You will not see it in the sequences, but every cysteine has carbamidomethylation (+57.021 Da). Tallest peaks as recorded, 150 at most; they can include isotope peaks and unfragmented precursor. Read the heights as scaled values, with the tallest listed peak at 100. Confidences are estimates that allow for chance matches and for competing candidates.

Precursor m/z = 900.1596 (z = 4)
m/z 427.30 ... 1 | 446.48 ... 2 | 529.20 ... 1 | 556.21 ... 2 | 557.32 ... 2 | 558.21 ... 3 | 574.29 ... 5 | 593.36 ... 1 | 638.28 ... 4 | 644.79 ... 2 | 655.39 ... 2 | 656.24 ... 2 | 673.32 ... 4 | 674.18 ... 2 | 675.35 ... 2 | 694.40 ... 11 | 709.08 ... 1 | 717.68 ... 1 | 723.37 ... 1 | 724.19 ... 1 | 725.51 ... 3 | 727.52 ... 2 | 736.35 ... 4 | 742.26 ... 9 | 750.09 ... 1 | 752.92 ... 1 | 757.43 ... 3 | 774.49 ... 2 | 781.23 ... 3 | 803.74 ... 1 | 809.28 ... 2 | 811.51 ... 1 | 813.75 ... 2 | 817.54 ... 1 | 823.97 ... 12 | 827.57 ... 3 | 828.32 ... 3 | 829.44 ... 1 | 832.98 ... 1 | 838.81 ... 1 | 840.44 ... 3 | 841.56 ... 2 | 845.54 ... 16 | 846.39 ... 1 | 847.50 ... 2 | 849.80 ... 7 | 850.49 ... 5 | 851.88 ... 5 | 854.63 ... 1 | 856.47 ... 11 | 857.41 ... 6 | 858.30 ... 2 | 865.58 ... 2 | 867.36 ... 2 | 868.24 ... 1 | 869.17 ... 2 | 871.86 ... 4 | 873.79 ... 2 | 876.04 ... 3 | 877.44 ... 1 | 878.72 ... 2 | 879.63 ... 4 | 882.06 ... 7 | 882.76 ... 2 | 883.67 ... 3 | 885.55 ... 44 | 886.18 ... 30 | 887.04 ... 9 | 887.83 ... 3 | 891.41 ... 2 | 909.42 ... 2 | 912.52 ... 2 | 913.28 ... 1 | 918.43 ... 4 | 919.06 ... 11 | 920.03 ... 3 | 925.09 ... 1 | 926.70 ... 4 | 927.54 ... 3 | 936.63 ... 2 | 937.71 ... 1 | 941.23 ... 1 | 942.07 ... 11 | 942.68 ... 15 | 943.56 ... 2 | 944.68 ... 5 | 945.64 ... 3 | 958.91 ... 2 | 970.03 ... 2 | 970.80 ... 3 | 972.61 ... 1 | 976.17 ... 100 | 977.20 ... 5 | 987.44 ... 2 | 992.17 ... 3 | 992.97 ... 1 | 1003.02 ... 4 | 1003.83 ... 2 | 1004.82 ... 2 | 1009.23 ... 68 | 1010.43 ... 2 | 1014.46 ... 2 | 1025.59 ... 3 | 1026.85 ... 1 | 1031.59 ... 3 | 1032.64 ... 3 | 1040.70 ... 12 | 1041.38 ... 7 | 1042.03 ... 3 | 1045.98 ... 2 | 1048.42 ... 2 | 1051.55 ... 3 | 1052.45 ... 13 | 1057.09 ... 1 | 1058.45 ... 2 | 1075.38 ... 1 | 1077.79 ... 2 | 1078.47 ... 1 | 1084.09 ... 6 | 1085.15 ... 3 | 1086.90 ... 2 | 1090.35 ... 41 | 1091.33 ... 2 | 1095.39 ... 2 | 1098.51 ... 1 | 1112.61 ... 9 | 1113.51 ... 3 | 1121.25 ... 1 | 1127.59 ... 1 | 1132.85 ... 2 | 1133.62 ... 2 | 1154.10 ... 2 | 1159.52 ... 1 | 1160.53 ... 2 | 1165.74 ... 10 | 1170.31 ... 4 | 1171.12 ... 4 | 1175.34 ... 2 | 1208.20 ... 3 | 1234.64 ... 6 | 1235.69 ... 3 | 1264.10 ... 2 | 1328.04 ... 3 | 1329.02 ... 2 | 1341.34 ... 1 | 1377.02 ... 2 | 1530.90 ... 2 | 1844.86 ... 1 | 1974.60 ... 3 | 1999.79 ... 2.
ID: DSQNEVTAVSVEDGSPSQGHTQGHTETPEPVYSK (almost certain, 99%)
Modified residues: none; Molecular formula: C149H229N43O61; Error: -1.3 ppm; Backbone bonds with an ion: 11 of 33; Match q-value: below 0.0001; Taxon: Magallana gigas; Neutral mass: 3596.609 Da
Marked peaks: 556.21 [b5-H2O], 574.29 [b5], 673.32 [b6], 694.40 [y19^3+], 742.26 [y21^3+], 845.54 [b8], 846.39 [b8 isotope], 851.88 [b17^2+], 885.55 [y25^3+], 942.07 [y27^3+], 976.17 [y28^3+], 992.17 [y18^2+], 1009.23 [y29^3+], 1040.70 [y19^2+], 1112.61 [y21^2+ or b11-H2O], 1170.31 [y22^2+], 1234.64 [y23^2+]

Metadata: organism=Magallana gigas. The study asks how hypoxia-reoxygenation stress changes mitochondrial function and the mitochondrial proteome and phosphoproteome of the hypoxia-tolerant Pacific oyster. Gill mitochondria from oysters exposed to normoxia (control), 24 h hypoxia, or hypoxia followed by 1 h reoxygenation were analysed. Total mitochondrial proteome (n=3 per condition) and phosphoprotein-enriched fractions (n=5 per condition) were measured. Sample conditions: material: gill mitochondria; extract: phosphoprotein-enriched mitochondrial proteins. Enzyme used for proteolysis: trypsin. Expect fragment mass errors of up to 0.5 m/z.